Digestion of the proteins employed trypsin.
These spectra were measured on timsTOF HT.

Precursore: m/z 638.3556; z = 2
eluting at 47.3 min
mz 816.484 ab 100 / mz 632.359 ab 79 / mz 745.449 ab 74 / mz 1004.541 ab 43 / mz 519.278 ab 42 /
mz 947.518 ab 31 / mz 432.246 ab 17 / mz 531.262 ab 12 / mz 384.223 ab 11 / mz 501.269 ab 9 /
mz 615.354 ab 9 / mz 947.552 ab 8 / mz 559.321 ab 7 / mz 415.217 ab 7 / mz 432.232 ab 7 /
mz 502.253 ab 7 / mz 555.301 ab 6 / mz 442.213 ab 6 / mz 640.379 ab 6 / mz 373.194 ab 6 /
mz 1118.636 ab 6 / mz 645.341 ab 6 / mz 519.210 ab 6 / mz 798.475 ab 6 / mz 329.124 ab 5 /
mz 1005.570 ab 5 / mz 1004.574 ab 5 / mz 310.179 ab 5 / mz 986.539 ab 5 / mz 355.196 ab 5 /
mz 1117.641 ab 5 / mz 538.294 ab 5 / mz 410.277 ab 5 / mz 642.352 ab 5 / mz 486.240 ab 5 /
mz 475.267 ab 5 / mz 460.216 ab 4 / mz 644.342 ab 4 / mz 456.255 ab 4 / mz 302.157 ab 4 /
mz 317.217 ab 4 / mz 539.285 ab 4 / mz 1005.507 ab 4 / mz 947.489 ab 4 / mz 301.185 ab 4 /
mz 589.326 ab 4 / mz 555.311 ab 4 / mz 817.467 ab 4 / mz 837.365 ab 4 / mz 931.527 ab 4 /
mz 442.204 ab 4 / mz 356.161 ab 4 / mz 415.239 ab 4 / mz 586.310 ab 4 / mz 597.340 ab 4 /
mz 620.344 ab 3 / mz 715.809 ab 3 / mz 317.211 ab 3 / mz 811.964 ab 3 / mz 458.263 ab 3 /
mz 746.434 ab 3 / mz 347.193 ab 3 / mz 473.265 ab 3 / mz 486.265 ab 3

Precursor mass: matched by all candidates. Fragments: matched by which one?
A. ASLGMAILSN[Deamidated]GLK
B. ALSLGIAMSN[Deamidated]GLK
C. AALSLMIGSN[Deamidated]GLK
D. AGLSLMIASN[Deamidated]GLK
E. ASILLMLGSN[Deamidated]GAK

Option A: ASLGMAILSN[Deamidated]GLK. How many b and y ions does each candidate match? 13 for A, 4 for B, 3 for C, 4 for D and 3 for E.

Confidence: 95%
Matched peaks:
317.22  y3
373.19  internal LGMA
415.22  y4-NH3
432.25  y4
442.21  b5-H2O
460.22  b5
501.27  y5-H2O
502.25  y5-NH3
519.28  y5
531.26  b6
559.32  y11++
632.36  y6
644.34  b7
745.45  y7
798.48  y8-H2O
816.48  y8
947.52  y9
986.54  y10-H2O
1004.54  y10
1117.64  y11
1118.64  y11 13C